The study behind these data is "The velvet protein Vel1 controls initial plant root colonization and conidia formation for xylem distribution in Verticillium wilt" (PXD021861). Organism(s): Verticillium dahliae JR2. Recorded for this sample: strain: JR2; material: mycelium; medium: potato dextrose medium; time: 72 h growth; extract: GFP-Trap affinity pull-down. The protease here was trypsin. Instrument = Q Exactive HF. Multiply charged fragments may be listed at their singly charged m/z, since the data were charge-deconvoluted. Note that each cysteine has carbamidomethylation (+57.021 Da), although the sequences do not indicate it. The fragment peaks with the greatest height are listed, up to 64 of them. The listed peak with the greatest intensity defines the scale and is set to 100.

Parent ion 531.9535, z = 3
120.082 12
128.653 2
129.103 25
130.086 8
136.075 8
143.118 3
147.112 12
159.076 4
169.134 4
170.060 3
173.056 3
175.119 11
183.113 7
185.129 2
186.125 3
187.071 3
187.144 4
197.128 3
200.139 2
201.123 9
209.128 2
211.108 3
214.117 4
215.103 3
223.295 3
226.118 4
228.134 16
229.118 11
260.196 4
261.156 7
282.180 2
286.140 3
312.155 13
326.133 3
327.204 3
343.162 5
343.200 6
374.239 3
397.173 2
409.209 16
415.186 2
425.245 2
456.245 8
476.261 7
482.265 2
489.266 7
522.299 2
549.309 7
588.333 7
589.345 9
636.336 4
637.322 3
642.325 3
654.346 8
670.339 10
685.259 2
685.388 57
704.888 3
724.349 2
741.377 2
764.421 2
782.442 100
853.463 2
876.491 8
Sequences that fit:
#1 LNVEVDAAPPVDLNK, high
Mods: none; Monoisotopic mass: 1592.8410 Da; Error: -1.5 ppm; Share of listed intensity explained: 73%; Cleavages seen: 12 of 14; Observed mass: 1592.839 Da; Order not shown by the fragments: L1-N2, V5-D6
Interpreted peaks:
120.082 12 unknown
128.653 2 unknown
129.103 25 y1-H2O
130.086 8 y1-NH3
136.075 8 unknown
143.118 3 unknown
147.112 12 y1
159.076 4 int(DA-CO)
169.134 4 int(PV-CO)
170.060 3 unknown
173.056 3 unknown
175.119 11 unknown
183.113 7 unknown
185.129 2 unknown
186.125 3 int(NV-CO)
187.071 3 int(DA)
187.144 4 unknown
197.128 3 int(PV)
200.139 2 a2
201.123 9 int(VE-CO)
209.128 2 unknown
211.108 3 b2-NH3
214.117 4 int(NV)
215.103 3 int(VD)
223.295 3 unknown
226.118 4 unknown
228.134 16 b2
229.118 11 int(VE)
260.196 4 unknown
261.156 7 y2
282.180 2 unknown
286.140 3 int(VDA)
312.155 13 int(PVD)
326.133 3 unknown
327.204 3 b3
343.162 5 int(NVE)
343.200 6 y6^2+
374.239 3 y3
397.173 2 unknown
409.209 16 int(PPVD)
415.186 2 unknown
425.245 2 unknown
456.245 8 b4
476.261 7 unknown
482.265 2 unknown
489.266 7 y4
522.299 2 unknown
549.309 7 unknown
588.333 7 y5
589.345 9 unknown
636.336 4 int(PPVDLN)
637.322 3 unknown
642.325 3 unknown
654.346 8 unknown
670.339 10 b6
685.259 2 unknown
685.388 57 y6
704.888 3 unknown
724.349 2 b7-NH3
741.377 2 b7
764.421 2 y7-H2O
782.442 100 y7
853.463 2 unknown
876.491 8 unknown